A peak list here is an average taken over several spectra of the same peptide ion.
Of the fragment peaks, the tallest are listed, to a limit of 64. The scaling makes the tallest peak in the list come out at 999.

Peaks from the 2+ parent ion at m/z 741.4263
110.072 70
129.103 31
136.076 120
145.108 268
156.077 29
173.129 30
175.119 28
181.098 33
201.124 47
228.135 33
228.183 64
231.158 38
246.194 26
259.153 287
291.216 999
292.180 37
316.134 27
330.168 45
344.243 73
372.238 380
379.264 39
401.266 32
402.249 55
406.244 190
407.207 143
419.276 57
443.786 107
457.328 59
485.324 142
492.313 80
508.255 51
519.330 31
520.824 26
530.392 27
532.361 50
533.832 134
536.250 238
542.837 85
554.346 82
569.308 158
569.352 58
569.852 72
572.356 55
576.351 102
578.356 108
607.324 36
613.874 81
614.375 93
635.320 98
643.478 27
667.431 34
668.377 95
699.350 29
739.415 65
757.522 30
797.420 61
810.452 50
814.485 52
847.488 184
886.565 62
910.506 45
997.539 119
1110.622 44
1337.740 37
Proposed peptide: (+144.10)-NLISLEVYDK(+144.10)
P(correct): 0.99
Modifications: an iTRAQ 4-plex tag on the N-terminus and an iTRAQ 4-plex tag on K10
Calculated mass: 1480.8381 Da
Matched intensity: 56%
Fragment annotation:
ion	m/z
y1 +K(+144.10)	291.216
y2 +D	406.244
y3 +Y	569.308
y4 +V	668.377
y5 +E	797.420
y6 +L	910.506
y7 +S	997.539
y8 +I	1110.622
b1 +(+144.10)-N	259.153
b2 +L	372.238
b3 +I	485.324
b4 +S	572.356
b6 +LE	814.485
b4-H2O	554.346
b5-H2O	667.431
a1	231.158
a2	344.243
a3	457.328
internal IS-CO	173.129
internal IS	201.124
internal SLE	330.168
immonium Y	136.076
intact tag	145.108

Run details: The analysed material came from Plasmodium falciparum. The experiment used HCD for fragmentation.